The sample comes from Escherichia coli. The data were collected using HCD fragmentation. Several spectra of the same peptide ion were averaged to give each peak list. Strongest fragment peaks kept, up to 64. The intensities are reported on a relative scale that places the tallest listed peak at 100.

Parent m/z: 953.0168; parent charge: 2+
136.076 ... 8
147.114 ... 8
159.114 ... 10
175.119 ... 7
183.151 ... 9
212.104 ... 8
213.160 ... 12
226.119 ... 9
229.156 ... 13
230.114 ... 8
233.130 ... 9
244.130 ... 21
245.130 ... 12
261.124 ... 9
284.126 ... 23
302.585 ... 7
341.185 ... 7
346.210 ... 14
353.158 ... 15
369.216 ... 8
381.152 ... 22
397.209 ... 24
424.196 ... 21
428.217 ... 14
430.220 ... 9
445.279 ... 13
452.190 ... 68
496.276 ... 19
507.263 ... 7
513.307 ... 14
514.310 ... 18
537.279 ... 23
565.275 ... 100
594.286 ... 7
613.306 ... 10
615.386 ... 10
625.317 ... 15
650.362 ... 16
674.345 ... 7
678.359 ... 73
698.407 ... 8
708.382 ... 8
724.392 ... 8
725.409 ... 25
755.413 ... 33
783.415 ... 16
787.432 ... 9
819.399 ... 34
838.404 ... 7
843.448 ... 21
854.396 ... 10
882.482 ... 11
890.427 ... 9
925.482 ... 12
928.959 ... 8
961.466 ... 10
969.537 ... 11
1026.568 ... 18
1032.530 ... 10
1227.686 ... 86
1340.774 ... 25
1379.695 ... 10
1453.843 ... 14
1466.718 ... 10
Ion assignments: y1 (147.114), internal-ML (245.130), y3 (346.210), a4 (353.158), b4 (381.152), a5 (424.196), y4 (445.279), b5 (452.190), a6 (537.279), b6 (565.275), internal-PVMLGD (613.306), y6 (615.386), a7 (650.362), b7 (678.359), y8 (787.432), y12 (1227.686), y13 (1340.774), y14 (1453.843)
First choice: GADHAIIPVMLGDAVVAQK (high, 99%)
Monoisotopic mass: 1904.0190 Da
Cleavages seen: 9 of 18
Protein: 2-amino-3-ketobutyrate coenzyme A ligase (kbl, P0AB77)
Protein positions: 322-340
Protein's organism: Escherichia coli